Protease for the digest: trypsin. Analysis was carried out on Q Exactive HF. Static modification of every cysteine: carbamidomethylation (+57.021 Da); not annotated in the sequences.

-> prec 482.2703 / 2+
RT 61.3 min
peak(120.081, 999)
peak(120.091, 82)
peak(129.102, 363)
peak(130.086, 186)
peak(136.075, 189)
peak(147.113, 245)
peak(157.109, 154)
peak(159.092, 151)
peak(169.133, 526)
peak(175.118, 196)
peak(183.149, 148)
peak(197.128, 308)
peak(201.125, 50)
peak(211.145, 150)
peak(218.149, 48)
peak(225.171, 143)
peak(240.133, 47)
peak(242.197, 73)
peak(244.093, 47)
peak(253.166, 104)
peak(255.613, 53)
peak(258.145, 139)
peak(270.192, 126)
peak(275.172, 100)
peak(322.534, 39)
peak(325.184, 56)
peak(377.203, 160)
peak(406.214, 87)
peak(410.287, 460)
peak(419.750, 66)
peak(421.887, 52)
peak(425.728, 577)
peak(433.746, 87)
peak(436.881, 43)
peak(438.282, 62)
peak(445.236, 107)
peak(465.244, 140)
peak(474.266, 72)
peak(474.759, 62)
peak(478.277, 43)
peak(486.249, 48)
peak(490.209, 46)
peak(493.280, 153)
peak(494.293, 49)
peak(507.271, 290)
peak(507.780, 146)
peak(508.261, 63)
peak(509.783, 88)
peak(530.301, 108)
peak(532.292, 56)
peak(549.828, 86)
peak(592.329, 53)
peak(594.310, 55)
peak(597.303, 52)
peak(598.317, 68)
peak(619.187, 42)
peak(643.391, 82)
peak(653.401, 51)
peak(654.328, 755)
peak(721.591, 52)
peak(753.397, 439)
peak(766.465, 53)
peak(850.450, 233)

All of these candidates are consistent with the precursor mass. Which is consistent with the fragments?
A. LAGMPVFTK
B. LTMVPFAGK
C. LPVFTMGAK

Which one? C, LPVFTMGAK. b and y ion matches: 4 for A, 4 for B and 10 for C.

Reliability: secure
What each peak is: 120.081 [F immonium] | 129.102 [y1-H2O+] | 130.086 [y1-NH3+] | 147.113 [y1+] | 169.133 [internal PV-CO] | 183.149 [a2+] | 197.128 [internal PV] | 201.125 [y2-NH3+] | 211.145 [b2+] | 218.149 [y2+] | 258.145 [y3-NH3+] | 275.172 [y3+] | 377.203 [y7++] | 406.214 [y4+] | 425.728 [y8++] | 654.328 [y6+] | 753.397 [y7+] | 850.450 [y8+]